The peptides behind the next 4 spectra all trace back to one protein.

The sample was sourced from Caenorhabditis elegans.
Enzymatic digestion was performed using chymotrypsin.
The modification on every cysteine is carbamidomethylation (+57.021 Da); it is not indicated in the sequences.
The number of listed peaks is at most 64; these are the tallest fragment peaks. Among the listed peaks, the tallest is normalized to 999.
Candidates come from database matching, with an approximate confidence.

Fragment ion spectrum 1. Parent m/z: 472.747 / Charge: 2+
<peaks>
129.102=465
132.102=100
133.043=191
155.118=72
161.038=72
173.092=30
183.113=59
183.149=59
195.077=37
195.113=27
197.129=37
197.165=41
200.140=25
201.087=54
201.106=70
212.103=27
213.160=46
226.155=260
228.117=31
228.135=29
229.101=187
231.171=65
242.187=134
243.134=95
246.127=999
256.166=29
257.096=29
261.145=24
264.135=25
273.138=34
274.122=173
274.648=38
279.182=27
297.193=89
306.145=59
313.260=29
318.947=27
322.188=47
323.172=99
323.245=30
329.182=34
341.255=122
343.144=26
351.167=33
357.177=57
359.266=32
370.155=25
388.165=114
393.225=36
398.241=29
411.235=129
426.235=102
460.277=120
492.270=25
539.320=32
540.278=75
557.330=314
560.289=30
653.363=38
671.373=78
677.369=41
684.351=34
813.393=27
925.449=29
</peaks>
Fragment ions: 132.102 y1+; 133.043 a1+; 173.092 internal AE-CO; 200.140 internal KA; 201.087 internal AE; 212.103 internal NP; 226.155 internal PK; 228.135 internal LN; 243.134 y2-H2O+; 246.127 a2+; 261.145 y2+; 274.122 b2+; 297.193 internal PKA; 329.182 internal KAE; 370.155 b3-H2O+; 388.165 b3+; 411.235 internal NPKA; 426.235 internal PKAE; 460.277 y4+; 539.320 y5-H2O+; 557.330 y5+; 653.363 y6-H2O+; 671.373 y6+; 684.351 b6+; 813.393 b7+
Candidates, best first: {"CLNPKAEL": "near certain"}

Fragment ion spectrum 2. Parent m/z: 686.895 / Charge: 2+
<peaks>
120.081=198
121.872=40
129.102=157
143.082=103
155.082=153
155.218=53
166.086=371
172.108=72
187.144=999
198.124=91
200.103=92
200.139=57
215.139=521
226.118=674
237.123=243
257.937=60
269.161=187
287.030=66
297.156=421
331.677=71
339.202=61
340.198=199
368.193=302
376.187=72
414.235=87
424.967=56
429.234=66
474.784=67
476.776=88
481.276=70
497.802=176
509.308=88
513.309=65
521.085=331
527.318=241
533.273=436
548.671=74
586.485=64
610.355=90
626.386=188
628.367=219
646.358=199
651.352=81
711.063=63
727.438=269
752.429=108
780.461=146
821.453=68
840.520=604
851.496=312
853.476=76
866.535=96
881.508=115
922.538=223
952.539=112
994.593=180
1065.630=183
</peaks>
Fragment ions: 120.081 immonium F; 143.082 internal AA; 155.082 internal PG; 166.086 y1+; 187.144 a2+; 200.103 internal GAA; 200.139 internal KA; 215.139 b2+; 226.118 internal PGA; 237.123 y2+; 297.156 internal PGAA; 339.202 internal LPGA; 368.193 internal PGAAA; 414.235 internal VDKA; 429.234 b4+; 497.802 b10++; 533.273 y6+; 610.355 b6-H2O+; 628.367 b6+; 646.358 y7+; 727.438 b7+; 840.520 b8+; 994.593 b10+; 1065.630 b11+
Candidates, best first: {"TIVDKAVLPGAAAF": "near certain"}

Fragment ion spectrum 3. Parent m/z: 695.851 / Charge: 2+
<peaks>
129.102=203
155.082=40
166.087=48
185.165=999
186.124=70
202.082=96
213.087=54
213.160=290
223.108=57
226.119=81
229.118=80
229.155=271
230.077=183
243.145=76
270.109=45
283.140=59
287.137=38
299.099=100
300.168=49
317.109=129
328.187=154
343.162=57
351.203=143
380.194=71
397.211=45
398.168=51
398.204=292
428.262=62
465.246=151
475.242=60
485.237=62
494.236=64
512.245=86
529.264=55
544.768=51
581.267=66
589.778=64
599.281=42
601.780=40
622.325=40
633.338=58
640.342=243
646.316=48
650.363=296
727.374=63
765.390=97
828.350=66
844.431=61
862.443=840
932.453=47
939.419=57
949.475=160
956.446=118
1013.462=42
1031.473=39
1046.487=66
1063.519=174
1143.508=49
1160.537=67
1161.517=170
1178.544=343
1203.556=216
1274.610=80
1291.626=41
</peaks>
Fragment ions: 166.087 y1+; 185.165 a2+; 186.124 internal GK; 202.082 internal NS; 213.087 internal PD; 213.160 b2+; 223.108 y2+; 229.118 internal ID; 230.077 internal DN; 243.145 internal KN; 270.109 internal PDG; 299.099 internal DNS-H2O; 300.168 internal GKN; 317.109 internal DNS; 328.187 b3+; 343.162 internal IDN; 351.203 y3+; 398.204 internal PDGK; 428.262 internal GKNK; 465.246 y4+; 475.242 y9++; 512.245 internal PDGKN; 529.264 b5+; 581.267 y11-NH3++; 589.778 y11++; 633.338 y6-NH3+; 640.342 internal PDGKNK; 646.316 y12++; 650.363 y6+; 765.390 y7+; 844.431 y8-H2O+; 862.443 y8+; 932.453 y9-NH3+; 949.475 y9+; 1046.487 y10-NH3+; 1063.519 y10+; 1160.537 y11-H2O+; 1161.517 y11-NH3+; 1178.544 y11+; 1274.610 y12-NH3+; 1291.626 y12+
Candidates, best first: {"VIDNSPDGKNKGF": "near certain"}

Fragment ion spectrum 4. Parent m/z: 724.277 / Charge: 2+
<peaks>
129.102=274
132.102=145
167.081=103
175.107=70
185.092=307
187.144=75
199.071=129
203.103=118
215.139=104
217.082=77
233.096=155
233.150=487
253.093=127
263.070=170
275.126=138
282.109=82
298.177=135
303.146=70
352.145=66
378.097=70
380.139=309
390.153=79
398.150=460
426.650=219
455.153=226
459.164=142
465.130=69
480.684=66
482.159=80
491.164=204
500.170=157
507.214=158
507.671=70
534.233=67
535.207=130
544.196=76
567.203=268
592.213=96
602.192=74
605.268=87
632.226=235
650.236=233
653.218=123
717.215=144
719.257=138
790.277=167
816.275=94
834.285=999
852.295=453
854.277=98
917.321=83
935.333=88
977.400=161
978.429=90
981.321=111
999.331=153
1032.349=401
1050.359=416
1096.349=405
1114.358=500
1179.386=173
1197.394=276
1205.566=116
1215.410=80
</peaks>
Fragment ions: 132.102 y1+; 175.107 internal TT-CO; 185.092 internal TT-H2O; 199.071 internal DT-H2O; 203.103 internal TT; 215.139 y2-H2O+; 217.082 internal DT; 233.096 a2+; 233.150 y2+; 253.093 internal HD; 263.070 internal DM[+15.9949]; 275.126 internal HH; 378.097 internal DM[+15.9949]D; 380.139 b3-H2O+; 390.153 internal HHD; 398.150 b3+; 426.650 b7++; 455.153 internal HDSD; 465.130 internal DSDM[+15.9949]; 491.164 b8-H2O++; 500.170 b8++; 507.214 a4+; 535.207 b4+; 632.226 b5-H2O+; 650.236 b5+; 719.257 b6-H2O+; 834.285 b7-H2O+; 852.295 b7+; 935.333 b8-CH4SO+; 981.321 b8-H2O+; 999.331 b8+; 1050.359 b9-CH4SO+; 1096.349 b9-H2O+; 1114.358 b9+; 1197.394 b10-H2O+; 1215.410 b10+
Candidates, best first: {"EMHHDSDM[+15.9949]DTTL": "near certain"}

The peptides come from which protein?
T-complex protein 1 subunit zeta (cct-6, P46550).

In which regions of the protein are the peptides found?
CLNPKAEL (6-13), EMHHDSDMDTTL (195-206), VIDNSPDGKNKGF (281-293), TIVDKAVLPGAAAF (405-418).

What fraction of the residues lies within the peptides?
Residues covered: 47; residues in the protein: 539; coverage: 9%.